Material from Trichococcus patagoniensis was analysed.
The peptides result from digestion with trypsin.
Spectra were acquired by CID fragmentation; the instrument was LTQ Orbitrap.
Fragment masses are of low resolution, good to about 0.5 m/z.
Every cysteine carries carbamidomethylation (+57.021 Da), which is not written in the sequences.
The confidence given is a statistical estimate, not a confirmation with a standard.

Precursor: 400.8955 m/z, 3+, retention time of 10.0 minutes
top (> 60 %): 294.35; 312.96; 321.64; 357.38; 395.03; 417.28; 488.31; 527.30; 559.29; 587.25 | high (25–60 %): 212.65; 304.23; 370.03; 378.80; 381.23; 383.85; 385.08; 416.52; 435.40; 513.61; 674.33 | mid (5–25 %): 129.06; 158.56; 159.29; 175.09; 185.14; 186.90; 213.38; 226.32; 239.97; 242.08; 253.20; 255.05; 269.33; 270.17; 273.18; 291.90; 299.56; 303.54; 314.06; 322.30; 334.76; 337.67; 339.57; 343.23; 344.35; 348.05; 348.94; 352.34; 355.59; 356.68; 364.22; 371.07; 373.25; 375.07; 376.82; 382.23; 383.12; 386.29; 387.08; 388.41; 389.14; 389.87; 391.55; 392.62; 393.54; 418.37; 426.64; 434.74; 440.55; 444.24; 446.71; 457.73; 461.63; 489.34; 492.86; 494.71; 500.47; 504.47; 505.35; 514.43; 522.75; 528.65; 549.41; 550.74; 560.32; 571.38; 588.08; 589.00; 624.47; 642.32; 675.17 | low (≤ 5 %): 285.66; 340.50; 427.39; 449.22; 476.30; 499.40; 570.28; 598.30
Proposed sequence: RIEKDAALER
Estimated confidence: very strong, 99%
Calculated mass: 1199.6622 Da | Matched intensity: 44% | Bond coverage: 8 of 9 | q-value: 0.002 | Protein match: ATP-dependent Clp protease ATP-binding subunit ClpE (C8U37_10190, A0A2T5IR01) | Location: 257-266
Peak annotations: 417.28 (y3) | 321.64 (b5^2) | 488.31 (y4) | 395.03 (p-H2O^3) | 559.29 (y5) | 527.30 (b4) | 357.38 (b6^2) | 304.23 (y2) | 513.61 (b9^2) | 381.23 (b3-H2O) | 674.33 (y6) | 642.32 (b5) | 270.17 (b2) | 418.37 (y3 M+1) | 129.06 (a1) | 175.09 (y1) | 489.34 (y4 M+1) | 560.32 (y5 M+1) | 337.67 (y6^2) | 522.75 (y9^2) | 675.17 (y6 M+1) | 449.22 (b8^2)